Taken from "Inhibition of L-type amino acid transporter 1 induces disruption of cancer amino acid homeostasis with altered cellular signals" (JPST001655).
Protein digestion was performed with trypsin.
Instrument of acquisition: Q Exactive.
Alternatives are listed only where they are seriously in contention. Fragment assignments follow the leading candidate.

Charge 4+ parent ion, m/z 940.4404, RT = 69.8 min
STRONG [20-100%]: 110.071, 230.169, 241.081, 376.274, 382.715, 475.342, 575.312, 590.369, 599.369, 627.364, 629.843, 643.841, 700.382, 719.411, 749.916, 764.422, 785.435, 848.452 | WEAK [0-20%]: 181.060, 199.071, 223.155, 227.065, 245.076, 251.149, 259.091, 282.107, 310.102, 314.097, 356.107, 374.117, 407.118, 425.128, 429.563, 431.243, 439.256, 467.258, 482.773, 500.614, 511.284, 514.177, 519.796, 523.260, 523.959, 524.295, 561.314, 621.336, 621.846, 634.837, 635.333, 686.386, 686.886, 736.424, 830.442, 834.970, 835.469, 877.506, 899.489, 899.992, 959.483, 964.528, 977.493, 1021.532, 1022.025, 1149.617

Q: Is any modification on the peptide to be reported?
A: Yes. Modification list: a TMT 6/10/11-plex tag on the N-terminus, phosphorylation on S21 and a TMT 6/10/11-plex tag on K30.

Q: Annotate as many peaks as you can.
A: 376.27 = y1 | 475.34 = y2 | 590.37 = y3 | 719.41 = y4 | 848.45 = y5 | 977.49 = y6 | 431.24 = b3 | 627.36 = b5 | 764.42 = b6 | 382.72 = b6++ | 877.51 = b7 | 439.26 = b7++ | 964.53 = b8 | 482.77 = b8++ | 511.28 = b9++ | 1149.62 = b10 | 575.31 = b10++ | 643.84 = b11++ | 429.56 = b11+++ | 700.38 = b12++ | 467.26 = b12+++ | 749.92 = b13++ | 785.44 = b14++ | 523.96 = b14+++ | 834.97 = b15++ | 899.49 = b16++ | 1021.53 = b18++ | 830.44 = y5-H2O | 959.48 = y6-H2O | 634.84 = b11-H2O++ | 635.33 = b11-NH3++ | 599.37 = a5 | 736.42 = a6 | 223.16 = int HI-CO | 227.07 = int ED-H2O | 241.08 = int EE-H2O | 245.08 = int ED | 251.15 = int HI | 259.09 = int EE | 356.11 = int EED-H2O | 374.12 = int EED | 110.07 = immonium H | 230.17 = intact tag | 524.30 = b14+++ isotope | 835.47 = b15++ isotope | 899.99 = b16++ isotope | 1022.03 = b18++ isotope

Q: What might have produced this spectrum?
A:
  (tmt)-GSGPVHISGQHLVAVEEDAES(ph)EDEEEEDVK(tmt): 99%

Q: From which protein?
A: Nucleophosmin (NPM1, P06748), residues 105 to 134.

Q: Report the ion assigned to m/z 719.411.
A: Identity of m/z 719.411: y4 - the last 4 residues (EDVK), charge 1+.

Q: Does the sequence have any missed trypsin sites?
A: Zero missed sites.

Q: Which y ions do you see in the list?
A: y1, y2, y3, y4, y5 and y6.